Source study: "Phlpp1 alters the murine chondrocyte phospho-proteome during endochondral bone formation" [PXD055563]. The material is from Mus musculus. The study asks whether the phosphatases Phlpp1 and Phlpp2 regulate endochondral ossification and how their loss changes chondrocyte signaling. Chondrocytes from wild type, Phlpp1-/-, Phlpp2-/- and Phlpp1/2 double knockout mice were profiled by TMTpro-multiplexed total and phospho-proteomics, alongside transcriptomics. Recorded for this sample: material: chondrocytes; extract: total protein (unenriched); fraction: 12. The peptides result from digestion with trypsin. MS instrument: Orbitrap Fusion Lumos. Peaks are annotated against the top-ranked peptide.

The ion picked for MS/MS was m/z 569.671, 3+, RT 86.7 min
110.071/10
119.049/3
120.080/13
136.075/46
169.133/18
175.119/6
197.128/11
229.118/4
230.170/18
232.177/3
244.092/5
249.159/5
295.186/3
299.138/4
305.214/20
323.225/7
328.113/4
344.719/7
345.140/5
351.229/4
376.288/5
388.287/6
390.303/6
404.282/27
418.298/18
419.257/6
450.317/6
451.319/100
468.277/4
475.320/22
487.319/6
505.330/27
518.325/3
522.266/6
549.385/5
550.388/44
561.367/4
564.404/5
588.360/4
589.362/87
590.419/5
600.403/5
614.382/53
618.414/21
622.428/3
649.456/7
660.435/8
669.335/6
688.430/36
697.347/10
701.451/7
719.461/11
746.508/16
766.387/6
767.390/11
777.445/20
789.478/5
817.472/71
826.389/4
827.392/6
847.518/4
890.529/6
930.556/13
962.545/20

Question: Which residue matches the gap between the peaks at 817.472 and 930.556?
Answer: Spacing 113.084 -> leucine or isoleucine (L/I), residue mass 113.084.

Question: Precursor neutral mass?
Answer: The expression (m/z − 1.00728) × 3 evaluates to 1705.991 Da.

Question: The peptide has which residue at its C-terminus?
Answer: Lysine [K].

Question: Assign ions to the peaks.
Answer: y1 = 451.319, y2 = 614.382, y3 = 777.445, y4 = 890.529, b1 = 404.282, b2 = 475.320, b3 = 589.362, b4 = 688.430, b5 = 817.472, b6 = 930.556, a1 = 376.288, a3 = 561.367, a4 = 660.435, a5 = 789.478, internal VE = 229.118, imm(Y) = 136.075, tag ion = 305.214

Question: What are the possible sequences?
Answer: (+304.21)-VANVELYYK(+304.21) - 99%

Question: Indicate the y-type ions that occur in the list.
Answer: y1, y2, y3 and y4.

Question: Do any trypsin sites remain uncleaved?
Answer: No, none.

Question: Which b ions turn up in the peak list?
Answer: b1, b2, b3, b4, b5 and b6.

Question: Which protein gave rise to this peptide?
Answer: Clathrin heavy chain 1 (Cltc, Q68FD5), residues 1398 to 1406 (shared; other genes: 1).